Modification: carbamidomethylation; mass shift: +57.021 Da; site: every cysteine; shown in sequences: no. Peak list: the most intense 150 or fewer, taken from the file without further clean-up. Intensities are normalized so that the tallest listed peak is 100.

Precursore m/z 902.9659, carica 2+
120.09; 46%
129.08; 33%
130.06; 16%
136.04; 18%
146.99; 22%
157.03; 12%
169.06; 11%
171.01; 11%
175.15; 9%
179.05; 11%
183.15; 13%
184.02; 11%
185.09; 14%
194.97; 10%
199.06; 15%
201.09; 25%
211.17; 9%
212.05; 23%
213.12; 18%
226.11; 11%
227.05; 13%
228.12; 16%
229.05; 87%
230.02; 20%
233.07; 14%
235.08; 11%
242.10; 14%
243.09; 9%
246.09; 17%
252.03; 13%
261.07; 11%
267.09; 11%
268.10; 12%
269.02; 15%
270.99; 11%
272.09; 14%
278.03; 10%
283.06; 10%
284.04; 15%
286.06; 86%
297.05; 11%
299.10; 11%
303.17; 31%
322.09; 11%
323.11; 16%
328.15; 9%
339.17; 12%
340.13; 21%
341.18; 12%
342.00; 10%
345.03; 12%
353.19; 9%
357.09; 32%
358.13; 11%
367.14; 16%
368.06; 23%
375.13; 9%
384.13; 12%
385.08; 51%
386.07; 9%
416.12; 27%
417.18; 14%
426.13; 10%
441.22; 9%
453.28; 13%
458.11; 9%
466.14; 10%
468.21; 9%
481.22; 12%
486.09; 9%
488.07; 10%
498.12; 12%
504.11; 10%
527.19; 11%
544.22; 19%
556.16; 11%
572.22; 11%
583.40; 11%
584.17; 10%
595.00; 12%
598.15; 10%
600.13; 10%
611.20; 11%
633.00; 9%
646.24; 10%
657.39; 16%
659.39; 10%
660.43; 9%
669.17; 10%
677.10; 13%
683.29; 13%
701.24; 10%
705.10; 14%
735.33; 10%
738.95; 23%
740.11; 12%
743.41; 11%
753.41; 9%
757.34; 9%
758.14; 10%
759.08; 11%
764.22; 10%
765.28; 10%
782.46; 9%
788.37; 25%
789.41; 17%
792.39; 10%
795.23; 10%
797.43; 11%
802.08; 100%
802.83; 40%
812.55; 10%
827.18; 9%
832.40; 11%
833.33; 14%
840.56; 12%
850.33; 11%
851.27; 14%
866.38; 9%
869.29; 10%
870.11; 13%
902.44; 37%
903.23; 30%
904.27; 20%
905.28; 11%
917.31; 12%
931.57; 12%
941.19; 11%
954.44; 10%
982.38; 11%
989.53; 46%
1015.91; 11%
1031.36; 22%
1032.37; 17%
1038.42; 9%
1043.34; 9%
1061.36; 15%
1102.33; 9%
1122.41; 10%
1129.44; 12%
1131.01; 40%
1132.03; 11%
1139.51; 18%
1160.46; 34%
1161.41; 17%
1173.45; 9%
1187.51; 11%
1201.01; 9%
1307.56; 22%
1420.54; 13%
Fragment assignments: 146.99 y1, 246.09 y2, 303.17 y3, 416.12 y4, 544.22 y5, 657.39 y6, 788.37 y7, 1031.36 y9, 1160.46 y10, 1307.56 y11, 229.05 b2, 286.06 b3, 385.08 b4, 498.12 b5, 129.08 y1-18, 228.12 y2-18, 527.19 y5-17, 212.05 b2-17, 268.10 b3-18, 269.02 b3-17, 367.14 b4-18, 368.06 b4-17, 481.22 b5-17, 757.34 b7-17, 201.09 a2, 357.09 a4, 120.09 immonium F, 386.07 b4+i, 1032.37 y9+i, 1161.41 y10+i
Candidates:
1. NNGVLFENEMLQIGVK - firm
PTMs: none | Precursor mass error: -0.9 ppm | Explained intensity: 33% | Precursor neutral mass: 1803.917 Da

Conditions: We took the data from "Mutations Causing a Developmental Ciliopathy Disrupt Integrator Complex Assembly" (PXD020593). Species in the dataset: Drosophila melanogaster and Homo sapiens. Experimental condition: strain: S2. Protease for the digest: trypsin. Measurements were performed with Orbitrap Fusion as the instrument. Fragment masses are of low resolution, good to about 0.5 m/z.